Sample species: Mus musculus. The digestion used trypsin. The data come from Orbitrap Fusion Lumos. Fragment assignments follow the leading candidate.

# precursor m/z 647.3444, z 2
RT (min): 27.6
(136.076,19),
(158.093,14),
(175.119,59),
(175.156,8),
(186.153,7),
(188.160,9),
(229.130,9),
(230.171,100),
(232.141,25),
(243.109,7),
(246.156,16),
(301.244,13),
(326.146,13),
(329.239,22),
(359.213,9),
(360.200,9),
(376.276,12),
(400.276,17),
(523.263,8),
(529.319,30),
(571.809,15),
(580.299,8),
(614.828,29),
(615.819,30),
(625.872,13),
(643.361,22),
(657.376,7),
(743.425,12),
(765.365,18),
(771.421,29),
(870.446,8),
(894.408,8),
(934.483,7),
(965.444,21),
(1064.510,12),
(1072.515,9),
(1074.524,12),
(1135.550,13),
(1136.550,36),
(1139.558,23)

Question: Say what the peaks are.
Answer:
- y1 +R, 175.119
- y3 +GQ, 360.200
- y4 +Y, 523.263
- y6 +NQ, 765.365
- y7 +E, 894.408
- y8 +A, 965.444
- b1 +(+229.16)-V, 329.239
- b2 +A, 400.276
- b3 +E, 529.319
- b4 +N, 643.361
- b5 +Q, 771.421
- b6 +Y, 934.483
- y1-NH3, 158.093
- a1, 301.244
- a5, 743.425
- int NQ, 243.109
- imm. Y, 136.076
- tag ion, 230.171

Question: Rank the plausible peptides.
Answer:
1) (+229.16)-VAENQYGQR (99%)

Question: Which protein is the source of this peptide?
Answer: Myelin-associated glycoprotein (Mag, P20917), residues 393 to 401.

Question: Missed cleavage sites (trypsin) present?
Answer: No, none.